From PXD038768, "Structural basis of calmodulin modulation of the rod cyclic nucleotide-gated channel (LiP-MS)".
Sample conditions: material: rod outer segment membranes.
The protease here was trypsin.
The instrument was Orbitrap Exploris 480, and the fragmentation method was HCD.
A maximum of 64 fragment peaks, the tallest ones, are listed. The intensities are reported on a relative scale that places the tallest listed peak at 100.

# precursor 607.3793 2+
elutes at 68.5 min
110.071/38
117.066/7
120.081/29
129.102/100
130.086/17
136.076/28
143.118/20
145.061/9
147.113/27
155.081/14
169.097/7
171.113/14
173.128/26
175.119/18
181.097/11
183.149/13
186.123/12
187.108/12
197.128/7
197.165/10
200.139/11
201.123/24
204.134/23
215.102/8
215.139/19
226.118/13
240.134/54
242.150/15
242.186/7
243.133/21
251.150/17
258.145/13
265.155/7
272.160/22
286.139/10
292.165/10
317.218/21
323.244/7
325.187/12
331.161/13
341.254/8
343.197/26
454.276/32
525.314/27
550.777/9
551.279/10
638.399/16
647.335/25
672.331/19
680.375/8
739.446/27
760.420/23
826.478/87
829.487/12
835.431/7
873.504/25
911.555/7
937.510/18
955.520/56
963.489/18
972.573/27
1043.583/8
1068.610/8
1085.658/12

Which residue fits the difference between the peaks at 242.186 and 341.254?
Difference 99.068, in line with valine (V) (residue mass 99.068).

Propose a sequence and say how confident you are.
KLVLLGESAVGK
How sure: 0.99

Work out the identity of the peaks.
129.10: y1-H2O, 130.09: y1-NH3, 147.11: y1, 186.12: y2-H2O, 187.11: y2-NH3, 204.13: y2, 240.13: internal SAV-H2O, 242.19: b2, 258.15: internal SAV, 323.24: b3-H2O, 341.25: b3, 647.34: y7, 760.42: y8, 873.50: y9, 911.56: b9, 972.57: y10, 1085.66: y11

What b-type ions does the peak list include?
b2, b3 and b9.